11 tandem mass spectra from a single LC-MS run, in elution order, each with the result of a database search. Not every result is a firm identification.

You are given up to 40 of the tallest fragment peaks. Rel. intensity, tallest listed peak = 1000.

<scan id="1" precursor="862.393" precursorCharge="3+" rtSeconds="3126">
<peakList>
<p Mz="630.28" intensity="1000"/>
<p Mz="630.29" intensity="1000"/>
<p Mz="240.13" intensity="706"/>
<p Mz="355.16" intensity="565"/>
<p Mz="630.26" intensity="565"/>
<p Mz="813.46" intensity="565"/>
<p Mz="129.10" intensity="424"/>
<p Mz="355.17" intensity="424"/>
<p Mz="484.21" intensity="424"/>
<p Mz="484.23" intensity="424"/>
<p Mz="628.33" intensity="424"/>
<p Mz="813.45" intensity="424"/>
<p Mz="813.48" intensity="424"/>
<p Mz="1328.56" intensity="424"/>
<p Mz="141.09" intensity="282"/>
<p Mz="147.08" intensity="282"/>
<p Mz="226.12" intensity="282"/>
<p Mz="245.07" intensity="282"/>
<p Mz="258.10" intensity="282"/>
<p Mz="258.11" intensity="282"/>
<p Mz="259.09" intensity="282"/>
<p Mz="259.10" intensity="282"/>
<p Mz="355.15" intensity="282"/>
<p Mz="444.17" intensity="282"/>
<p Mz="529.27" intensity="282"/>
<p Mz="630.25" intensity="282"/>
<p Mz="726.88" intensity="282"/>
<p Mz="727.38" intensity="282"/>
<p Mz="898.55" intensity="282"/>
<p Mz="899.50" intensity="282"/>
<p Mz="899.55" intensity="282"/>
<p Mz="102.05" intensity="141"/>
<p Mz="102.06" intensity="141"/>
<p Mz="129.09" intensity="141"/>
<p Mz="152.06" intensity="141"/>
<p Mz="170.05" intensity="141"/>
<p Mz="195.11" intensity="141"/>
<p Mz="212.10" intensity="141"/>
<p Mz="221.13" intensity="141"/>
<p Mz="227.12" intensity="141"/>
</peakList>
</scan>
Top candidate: EGDEEKPEGEEVKAAEEVPAGEEGA, probability 60%
Explained peaks: 102.06 [a1]; 147.08 [y2]; 258.11 [y3-18]; 444.17 [y5-18]; 630.28 [y7]; 1328.56 [b12]

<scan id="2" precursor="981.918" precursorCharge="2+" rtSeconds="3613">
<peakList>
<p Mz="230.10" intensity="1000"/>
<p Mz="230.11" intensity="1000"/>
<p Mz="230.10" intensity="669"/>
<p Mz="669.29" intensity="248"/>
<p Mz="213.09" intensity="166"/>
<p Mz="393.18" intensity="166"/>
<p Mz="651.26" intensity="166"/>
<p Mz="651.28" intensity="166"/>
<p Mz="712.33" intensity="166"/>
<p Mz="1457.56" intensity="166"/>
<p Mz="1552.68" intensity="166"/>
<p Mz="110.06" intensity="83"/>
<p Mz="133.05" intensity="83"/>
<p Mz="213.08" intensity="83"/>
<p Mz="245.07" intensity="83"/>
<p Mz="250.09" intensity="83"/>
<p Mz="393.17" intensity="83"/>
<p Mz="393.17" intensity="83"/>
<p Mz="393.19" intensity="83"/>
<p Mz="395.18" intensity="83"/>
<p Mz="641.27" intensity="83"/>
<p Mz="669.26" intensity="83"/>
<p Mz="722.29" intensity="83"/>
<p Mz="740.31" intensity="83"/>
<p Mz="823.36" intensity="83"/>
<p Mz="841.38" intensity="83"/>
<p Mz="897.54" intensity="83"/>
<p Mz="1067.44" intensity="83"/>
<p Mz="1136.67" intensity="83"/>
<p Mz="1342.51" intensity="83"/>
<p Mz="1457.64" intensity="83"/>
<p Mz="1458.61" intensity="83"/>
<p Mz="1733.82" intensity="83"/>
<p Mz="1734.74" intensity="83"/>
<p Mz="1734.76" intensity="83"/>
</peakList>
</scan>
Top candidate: ESEWHATQDEEDIYPN, probability 90%
Explained peaks: 213.09 [y2-17]; 230.11 [y2]; 393.17 [y3]; 395.18 [internal-WHA]; 651.26 [b5-18]; 669.26 [b5]; 722.29 [b6-18]; 740.31 [b6]; 1342.51 [b11]; 1457.56 [b12]

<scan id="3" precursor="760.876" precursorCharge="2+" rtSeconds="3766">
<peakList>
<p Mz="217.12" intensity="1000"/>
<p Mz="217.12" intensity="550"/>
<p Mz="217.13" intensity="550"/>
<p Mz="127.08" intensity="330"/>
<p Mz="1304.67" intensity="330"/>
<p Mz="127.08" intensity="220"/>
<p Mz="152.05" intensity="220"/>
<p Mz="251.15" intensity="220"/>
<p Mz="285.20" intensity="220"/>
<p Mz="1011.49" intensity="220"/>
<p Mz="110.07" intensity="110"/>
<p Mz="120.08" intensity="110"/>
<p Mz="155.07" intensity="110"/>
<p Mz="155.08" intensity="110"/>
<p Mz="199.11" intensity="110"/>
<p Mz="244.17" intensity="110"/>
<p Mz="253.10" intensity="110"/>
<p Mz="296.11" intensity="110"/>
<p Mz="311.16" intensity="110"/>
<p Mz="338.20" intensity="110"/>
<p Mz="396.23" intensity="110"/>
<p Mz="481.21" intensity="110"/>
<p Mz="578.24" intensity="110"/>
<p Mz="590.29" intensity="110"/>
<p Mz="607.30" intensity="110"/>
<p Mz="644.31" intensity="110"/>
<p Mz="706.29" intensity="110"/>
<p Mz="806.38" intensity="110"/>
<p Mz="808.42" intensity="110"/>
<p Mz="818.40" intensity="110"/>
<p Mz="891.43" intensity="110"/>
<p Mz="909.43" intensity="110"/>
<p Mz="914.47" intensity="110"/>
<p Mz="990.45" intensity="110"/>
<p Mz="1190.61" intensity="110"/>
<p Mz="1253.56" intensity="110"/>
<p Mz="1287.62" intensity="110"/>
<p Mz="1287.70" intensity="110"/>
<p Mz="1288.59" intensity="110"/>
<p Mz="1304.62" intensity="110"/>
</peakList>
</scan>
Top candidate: GPIQNLDDHLSNPT, probability 65%
Explained peaks: 155.08 [b2]; 199.11 [y2-18]; 217.12 [y2]; 396.23 [b4]; 644.31 [b12-17(2+)]; 990.45 [b9]; 1011.49 [y9]; 1253.56 [y11]; 1304.62 [b12]

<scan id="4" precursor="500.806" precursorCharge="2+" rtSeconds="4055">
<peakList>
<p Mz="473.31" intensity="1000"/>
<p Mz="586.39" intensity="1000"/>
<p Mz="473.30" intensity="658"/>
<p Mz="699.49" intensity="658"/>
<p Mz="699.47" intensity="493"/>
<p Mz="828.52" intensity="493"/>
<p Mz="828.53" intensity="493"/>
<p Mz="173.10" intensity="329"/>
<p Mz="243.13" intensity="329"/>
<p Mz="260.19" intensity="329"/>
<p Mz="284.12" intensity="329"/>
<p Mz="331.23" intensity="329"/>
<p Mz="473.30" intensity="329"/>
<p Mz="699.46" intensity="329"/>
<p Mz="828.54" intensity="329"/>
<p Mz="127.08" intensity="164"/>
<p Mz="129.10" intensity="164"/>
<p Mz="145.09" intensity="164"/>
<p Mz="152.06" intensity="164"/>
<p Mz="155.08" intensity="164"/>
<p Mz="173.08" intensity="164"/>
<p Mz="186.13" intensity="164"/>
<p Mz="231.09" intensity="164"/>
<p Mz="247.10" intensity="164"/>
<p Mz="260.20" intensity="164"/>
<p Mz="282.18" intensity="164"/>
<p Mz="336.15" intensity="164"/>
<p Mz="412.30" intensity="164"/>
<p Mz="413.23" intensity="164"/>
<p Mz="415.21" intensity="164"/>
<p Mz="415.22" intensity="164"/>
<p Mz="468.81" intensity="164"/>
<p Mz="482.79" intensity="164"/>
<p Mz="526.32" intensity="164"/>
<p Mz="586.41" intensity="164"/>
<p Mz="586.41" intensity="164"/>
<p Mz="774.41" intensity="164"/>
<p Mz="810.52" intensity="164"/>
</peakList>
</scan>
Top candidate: ATELLAAALK, probability 99%
Explained peaks: 260.20 [y2]; 284.12 [b3-18]; 331.23 [y3]; 415.22 [b4]; 473.30 [y5]; 586.39 [y6]; 699.47 [y7]; 828.52 [y8]

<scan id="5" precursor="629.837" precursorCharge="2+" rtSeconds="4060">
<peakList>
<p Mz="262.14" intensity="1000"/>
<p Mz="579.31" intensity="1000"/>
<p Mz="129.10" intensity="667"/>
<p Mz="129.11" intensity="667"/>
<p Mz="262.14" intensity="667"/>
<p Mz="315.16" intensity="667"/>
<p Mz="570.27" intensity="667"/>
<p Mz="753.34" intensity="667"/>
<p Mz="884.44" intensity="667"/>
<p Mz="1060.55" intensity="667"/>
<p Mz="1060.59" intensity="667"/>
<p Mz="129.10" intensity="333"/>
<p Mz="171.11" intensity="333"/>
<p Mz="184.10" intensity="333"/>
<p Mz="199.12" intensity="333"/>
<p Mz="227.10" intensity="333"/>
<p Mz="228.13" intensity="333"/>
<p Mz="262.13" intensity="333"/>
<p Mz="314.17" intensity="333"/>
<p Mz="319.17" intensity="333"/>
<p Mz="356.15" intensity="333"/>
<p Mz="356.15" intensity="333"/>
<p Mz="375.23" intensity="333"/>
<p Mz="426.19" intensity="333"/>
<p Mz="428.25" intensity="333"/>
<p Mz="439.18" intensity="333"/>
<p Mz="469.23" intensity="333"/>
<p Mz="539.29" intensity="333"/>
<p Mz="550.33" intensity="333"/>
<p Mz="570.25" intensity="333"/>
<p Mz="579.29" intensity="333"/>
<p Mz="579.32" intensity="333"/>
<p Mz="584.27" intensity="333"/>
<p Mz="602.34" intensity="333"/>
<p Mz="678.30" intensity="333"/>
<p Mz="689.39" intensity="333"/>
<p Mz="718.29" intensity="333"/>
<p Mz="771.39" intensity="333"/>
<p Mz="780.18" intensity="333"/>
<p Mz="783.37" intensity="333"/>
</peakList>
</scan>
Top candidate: TPEELSNLIKD, probability 99%
Explained peaks: 171.11 [a2]; 262.14 [y2]; 356.15 [internal-PEE]; 375.23 [y3]; 428.25 [internal-LSNL]; 439.18 [b4-18]; 469.23 [internal-PEEL]; 570.27 [b5]; 579.31 [y10(2+)]; 602.34 [y5]; 689.39 [y6]; 753.34 [b7-18]; 884.44 [b8]; 1060.55 [y9]

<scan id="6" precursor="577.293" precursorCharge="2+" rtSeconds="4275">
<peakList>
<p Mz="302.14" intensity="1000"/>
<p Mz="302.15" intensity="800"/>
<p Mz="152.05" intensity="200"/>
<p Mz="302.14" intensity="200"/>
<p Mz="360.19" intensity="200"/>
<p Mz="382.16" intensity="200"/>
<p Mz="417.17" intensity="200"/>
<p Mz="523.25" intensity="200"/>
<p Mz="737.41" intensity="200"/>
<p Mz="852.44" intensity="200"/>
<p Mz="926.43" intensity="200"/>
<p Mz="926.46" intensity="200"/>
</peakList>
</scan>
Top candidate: NLSTHLADPW, probability 70%
Explained peaks: 302.15 [y2]; 417.17 [y3]; 737.41 [b7]; 852.44 [b8]; 926.43 [y8]

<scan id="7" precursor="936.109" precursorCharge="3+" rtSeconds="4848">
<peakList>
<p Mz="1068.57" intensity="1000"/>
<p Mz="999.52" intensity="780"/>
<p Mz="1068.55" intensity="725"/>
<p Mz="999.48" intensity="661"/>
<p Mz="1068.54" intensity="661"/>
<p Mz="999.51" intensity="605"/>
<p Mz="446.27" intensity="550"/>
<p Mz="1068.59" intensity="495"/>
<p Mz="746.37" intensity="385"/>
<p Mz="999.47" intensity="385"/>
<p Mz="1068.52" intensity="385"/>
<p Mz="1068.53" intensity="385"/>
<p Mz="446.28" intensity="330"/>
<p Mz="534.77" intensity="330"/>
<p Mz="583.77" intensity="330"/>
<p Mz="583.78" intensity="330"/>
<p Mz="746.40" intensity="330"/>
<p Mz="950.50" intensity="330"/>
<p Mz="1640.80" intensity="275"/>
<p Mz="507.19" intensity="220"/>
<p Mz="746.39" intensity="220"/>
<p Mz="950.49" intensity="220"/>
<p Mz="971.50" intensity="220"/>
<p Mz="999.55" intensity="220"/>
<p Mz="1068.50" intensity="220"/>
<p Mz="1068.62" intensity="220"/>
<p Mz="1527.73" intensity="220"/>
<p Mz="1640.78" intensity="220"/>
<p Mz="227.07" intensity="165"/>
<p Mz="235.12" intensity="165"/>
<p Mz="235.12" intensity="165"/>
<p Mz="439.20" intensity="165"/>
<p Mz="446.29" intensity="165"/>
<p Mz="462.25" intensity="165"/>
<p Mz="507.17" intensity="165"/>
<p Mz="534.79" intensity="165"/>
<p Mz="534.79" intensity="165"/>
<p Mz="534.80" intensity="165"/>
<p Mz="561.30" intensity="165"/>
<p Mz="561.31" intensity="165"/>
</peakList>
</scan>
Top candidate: NAGFPHNIVFDEDAIPS[+79.9663]GVNADAISR, probability 60%
Explained peaks: 446.27 [y4]; 462.25 [internal-PHNI]; 561.30 [y5]; 583.77 [y11(2+)]; 746.39 [y7]; 950.49 [b9]; 971.50 [y10-98]; 1068.54 [y11-98]; 1640.78 [b15]

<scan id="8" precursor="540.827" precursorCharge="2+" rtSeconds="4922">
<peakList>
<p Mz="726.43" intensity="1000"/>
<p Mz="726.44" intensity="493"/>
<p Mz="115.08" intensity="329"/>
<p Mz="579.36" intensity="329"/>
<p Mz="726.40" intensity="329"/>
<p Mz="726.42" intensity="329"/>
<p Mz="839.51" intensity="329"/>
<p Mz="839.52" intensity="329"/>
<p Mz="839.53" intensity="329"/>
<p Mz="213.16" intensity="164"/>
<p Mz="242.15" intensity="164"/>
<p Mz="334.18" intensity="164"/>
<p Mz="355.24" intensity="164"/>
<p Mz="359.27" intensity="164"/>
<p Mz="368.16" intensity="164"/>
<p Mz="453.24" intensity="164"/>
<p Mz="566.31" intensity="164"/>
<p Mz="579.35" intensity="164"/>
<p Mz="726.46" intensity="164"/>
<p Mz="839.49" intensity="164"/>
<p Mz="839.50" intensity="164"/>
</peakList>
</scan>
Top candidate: AAVIFGYLVK, probability 80%
Explained peaks: 242.15 [b3]; 355.24 [b4]; 359.27 [y3]; 579.35 [y5]; 726.42 [y6]; 839.50 [y7]

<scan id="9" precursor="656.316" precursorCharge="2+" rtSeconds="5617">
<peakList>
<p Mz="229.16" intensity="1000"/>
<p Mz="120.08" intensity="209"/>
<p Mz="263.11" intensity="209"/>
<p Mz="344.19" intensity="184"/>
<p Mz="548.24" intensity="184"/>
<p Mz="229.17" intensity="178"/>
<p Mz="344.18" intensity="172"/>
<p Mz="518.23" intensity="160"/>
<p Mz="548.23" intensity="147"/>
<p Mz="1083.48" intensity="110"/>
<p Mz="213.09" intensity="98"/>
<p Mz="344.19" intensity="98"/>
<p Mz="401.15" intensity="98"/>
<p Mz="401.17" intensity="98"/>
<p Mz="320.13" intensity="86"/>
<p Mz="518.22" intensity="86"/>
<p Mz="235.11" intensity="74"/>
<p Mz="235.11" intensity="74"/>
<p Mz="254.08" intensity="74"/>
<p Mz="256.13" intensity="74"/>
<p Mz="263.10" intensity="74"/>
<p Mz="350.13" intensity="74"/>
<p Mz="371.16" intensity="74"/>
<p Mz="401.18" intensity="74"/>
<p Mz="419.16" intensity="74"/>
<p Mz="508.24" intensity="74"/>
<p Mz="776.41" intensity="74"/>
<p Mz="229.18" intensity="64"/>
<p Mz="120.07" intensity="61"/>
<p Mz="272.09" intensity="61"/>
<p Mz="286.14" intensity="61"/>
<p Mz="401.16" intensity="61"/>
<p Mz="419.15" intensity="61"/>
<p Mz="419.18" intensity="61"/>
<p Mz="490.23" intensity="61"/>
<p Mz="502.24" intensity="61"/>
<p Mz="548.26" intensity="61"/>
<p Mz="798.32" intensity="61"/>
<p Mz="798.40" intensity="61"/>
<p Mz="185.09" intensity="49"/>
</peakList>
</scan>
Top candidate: FDSSVFDGLDPL, probability 80%
Explained peaks: 120.08 [imm(F)]; 185.09 [internal-DP-28]; 213.09 [internal-DP]; 229.16 [y2]; 235.11 [a2]; 263.11 [b2]; 286.14 [internal-DGL]; 344.18 [y3]; 350.13 [b3]; 401.17 [internal-DGLD]; 419.15 [b4-18]; 518.22 [b5-18]; 798.32 [b7]; 1083.48 [b10]

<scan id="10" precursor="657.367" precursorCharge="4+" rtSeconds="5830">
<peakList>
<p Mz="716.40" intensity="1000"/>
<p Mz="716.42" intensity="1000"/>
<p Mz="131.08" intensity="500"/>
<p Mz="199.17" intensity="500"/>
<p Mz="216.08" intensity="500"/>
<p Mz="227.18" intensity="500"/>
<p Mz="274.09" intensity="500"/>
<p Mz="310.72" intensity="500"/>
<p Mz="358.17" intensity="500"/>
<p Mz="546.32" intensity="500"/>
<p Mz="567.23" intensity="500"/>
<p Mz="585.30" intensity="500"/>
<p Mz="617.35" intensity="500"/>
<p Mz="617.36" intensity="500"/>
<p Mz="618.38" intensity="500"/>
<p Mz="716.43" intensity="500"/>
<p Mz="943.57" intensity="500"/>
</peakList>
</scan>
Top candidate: LLTVFTTAAYQSADTVQVVASQALK as its M+1 isotope, probability 60%
Explained peaks: 227.18 [b2]; 546.32 [y5]; 617.36 [y6]; 716.43 [y7]; 943.57 [y9]

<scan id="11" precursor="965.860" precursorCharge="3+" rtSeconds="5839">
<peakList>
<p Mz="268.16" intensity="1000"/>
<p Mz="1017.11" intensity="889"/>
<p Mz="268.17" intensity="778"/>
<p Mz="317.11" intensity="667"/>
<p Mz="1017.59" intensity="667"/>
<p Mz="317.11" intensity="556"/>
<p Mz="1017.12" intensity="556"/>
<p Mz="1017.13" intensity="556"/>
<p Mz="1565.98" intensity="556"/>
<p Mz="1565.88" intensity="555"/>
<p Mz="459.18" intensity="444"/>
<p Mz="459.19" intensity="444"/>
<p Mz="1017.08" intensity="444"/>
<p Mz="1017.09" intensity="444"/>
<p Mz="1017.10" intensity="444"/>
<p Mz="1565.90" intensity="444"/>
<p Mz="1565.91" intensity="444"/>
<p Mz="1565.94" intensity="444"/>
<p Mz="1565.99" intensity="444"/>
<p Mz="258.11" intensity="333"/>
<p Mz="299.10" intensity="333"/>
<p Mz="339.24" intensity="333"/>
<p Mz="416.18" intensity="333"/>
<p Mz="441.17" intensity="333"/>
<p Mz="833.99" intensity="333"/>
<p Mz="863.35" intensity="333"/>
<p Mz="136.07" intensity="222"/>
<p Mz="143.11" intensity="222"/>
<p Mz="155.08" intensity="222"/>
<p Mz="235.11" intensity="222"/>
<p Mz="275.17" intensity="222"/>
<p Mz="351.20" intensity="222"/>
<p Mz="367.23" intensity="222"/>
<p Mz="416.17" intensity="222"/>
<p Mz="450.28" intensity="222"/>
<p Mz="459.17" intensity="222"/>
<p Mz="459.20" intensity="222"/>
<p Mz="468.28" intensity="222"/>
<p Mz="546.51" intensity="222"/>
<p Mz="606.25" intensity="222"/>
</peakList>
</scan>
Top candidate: [+43.0058]-VNSDFQEPGLVTPLGTLLRPLNSEAGK, probability 40%
Explained peaks: 275.17 [y3]; 441.17 [b4-18]; 459.18 [b4]; 606.25 [b5]; 863.35 [b7]; 1017.09 [y20(2+)]; 1565.90 [y15]

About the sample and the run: The sample originates from Chlamydomonas reinhardtii. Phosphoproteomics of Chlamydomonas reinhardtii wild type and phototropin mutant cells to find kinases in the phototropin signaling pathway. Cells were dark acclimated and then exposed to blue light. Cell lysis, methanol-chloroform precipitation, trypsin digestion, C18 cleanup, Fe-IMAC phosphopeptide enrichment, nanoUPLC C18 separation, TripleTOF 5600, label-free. Digest: trypsin. Tandem mass spectra were obtained on TripleTOF 5600.